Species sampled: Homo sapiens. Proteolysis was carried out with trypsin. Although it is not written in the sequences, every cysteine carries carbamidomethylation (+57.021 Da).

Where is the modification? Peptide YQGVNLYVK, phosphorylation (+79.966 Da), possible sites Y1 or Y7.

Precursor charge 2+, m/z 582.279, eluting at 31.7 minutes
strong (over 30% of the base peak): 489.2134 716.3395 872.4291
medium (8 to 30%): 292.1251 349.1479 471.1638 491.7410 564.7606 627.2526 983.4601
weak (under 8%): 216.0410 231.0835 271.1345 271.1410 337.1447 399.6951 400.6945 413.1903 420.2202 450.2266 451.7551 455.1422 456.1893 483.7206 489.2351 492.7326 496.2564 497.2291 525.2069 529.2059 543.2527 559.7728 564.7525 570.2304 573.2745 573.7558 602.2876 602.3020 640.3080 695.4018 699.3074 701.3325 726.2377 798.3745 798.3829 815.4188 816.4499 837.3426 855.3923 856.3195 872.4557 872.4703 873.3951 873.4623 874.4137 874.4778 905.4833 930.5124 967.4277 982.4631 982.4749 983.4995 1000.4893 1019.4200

Judged by y3 at 489.2134, y5 at 716.3395 and y7 at 872.4291, the fit is to Y7 and not to Y1. The peptide is YQGVNLY[Phospho]VK, with the modification on Y7.

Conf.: very high, 99%
Peak labels:
- 489.2134: y3 +Y[Phospho]VK
- 602.3020: y4 +L
- 716.3395: y5 +N
- 815.4188: y6 +V
- 872.4291: y7 +G
- 1000.4893: y8 +Q
- 292.1251: b2 +YQ
- 349.1479: b3 +G
- 699.3074: y5-NH3
- 798.3829: y6-NH3
- 399.6951: y6-NH3²⁺
- 855.3923: y7-NH3
- 983.4601: y8-NH3
- 573.2745: prec-H2O²⁺
- 573.7558: prec-NH3²⁺
- 271.1410: internal GVN
- 456.1893: internal LY[Phospho]V
- 471.1638: internal NLY[Phospho]
- 570.2304: internal VNLY[Phospho]
- 216.0410: Imm-Y(ph)